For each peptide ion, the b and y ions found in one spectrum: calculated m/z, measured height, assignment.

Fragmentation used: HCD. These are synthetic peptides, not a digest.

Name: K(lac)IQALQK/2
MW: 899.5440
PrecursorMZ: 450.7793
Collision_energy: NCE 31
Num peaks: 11
147.113 999 y1
230.150 160 y4++
275.171 134 y2
314.207 56 b2
388.255 35 y3
442.266 93 b3
459.293 50 y4
513.303 35 b4
587.351 274 y5
626.387 37 b5
700.435 112 y6

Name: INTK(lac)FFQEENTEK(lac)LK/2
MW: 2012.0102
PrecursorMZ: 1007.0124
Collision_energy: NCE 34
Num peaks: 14
147.113 262 y1
228.134 999 b2
260.197 223 y2
329.182 496 b3
460.313 588 y3
589.356 369 y4
690.403 253 y5
804.446 459 y6
933.489 458 y7
1062.531 720 y8
1080.536 140 b8
1190.590 400 y9
1337.658 713 y10
1484.727 746 y11

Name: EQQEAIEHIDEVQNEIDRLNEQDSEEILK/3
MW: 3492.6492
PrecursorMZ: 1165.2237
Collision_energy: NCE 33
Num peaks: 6
147.113 663 y1
258.108 999 b2
260.197 729 y2
586.247 419 b5
965.432 434 b8
1193.543 564 b10

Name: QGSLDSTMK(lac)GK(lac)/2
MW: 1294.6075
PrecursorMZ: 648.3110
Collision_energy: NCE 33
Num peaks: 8
186.087 40 b2
273.119 51 b3
276.155 193 y2
386.203 42 b4
476.271 153 y3
607.312 164 y4
910.419 999 y7
1110.535 269 y9

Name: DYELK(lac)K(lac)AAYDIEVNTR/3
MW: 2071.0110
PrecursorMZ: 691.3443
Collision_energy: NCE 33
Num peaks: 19
175.119 921 y1
276.167 63 y2
279.098 421 b2
390.210 170 y3
408.140 352 b3
461.232 103 b6++
489.278 489 y4
521.224 117 b4
618.321 943 y5
721.340 208 b5
731.405 644 y6
846.432 999 y7
897.468 94 y14++
921.456 152 b6
992.494 187 b7
1009.495 495 y8
1063.531 89 b8
1080.532 202 y9
1151.569 191 y10

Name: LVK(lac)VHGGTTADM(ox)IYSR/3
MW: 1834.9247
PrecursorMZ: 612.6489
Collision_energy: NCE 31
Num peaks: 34
175.119 999 y1
213.111 13 y3++
213.160 125 b2
262.151 81 y2
325.205 46 b5++
343.171 14 y5++
382.227 96 b7++
400.684 26 y6++
413.276 137 b3
425.214 447 y3
432.751 14 b8++
483.274 5 b9++
486.726 28 y8++
538.298 388 y4
576.306 13 b11++
594.272 276 y11++
649.403 32 b5
649.824 44 b12++
662.801 96 y12++
685.334 25 y5
706.366 37 b13++
706.425 10 b6
712.335 26 y13++
763.446 7 b7
800.361 183 y6
812.393 131 y14++
861.928 169 y15++
864.494 9 b8
871.398 34 y7
965.541 61 b9
972.445 34 y8
1036.579 15 b10
1073.493 35 y9
1187.536 50 y11